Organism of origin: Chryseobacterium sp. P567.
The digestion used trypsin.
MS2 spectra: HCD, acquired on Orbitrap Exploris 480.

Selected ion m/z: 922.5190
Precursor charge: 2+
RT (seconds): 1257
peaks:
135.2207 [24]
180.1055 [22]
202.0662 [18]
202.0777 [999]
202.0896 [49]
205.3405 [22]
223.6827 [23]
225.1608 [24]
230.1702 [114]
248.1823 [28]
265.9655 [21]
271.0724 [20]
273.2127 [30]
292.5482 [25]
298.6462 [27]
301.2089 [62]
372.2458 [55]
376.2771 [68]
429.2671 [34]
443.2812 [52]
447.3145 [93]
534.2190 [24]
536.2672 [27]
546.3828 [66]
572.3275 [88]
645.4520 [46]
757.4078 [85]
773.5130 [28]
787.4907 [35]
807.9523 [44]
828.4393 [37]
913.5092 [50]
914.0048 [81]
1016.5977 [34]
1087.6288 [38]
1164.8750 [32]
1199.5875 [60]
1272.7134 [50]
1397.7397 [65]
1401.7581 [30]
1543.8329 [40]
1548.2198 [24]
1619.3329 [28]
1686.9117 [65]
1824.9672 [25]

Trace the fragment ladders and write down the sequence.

Since the precursor at m/z 922.5190 has charge 2+, its neutral mass is 1843.023 Da.

y-ion series, C-terminus onward, starting at 19.018 (water plus a proton):
y1 376.2771: +357.2593 = K(+229.16)
y2 447.3145: +71.0374 = A
y3 546.3828: +99.0683 = V
y4 645.4520: +99.0692 = V
y5 773.5130: +128.0610 = Q
y7 1016.5977: +243.0847 = maybe D + Q, or E + N, or G + W; order not shown
y8 1087.6288: +71.0311 = A
y10 1272.7134: +185.0846 = maybe A + N, or G + Q; order not shown
y11 1401.7581: +129.0447 = E
y13 1543.8329: +142.0748 = perhaps A + A
Last y ion to whole peptide (MH+): 300.20 = A with the terminal +229.16

b series, N-terminal end first, starting from the mass of a proton (1.007):
b1 301.2089: +300.2016 = A with the terminal +229.16
b2 372.2458: +71.0369 = A
b3 443.2812: +71.0354 = A
b4 572.3275: +129.0463 = E
b6 757.4078: +185.0803 = maybe A + N, or G + Q; order not shown
b7 828.4393: +71.0315 = A
b? 1199.5875: +371.1482 = unidentified residues
b? 1397.7397: +198.1522 = perhaps V + V
Remaining mass between the last b ion and MH+ - H2O: 428.28 = maybe A + K(+229.16); order not shown

Reading, N- to C-terminus: (+229.16)-AAAE<185.0803>A<243.0847>QVVAK(+229.16) (unresolved stretches are given as masses).

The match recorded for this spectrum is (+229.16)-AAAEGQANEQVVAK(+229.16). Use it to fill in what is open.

Gap 185.0803 -> GQ (185.080)
Gap 243.0847 -> NE (243.086)
Calculated mass 1843.021 Da; observed 1843.023 Da.

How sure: 0.99
Fragment matches:
376.2771	y1 +K(+229.16)
447.3145	y2 +A
546.3828	y3 +V
645.4520	y4 +V
773.5130	y5 +Q
1016.5977	y7 +NE
1087.6288	y8 +A
1272.7134	y10 +GQ
1401.7581	y11 +E
1543.8329	y13 +AA
301.2089	b1 +(+229.16)-A
372.2458	b2 +A
443.2812	b3 +A
572.3275	b4 +E
757.4078	b6 +GQ
828.4393	b7 +A
1199.5875	b10 +NEQ
1397.7397	b12 +VV
273.2127	a1
913.5092	parent-H2O++
914.0048	parent-NH3++
230.1702	cleaved tag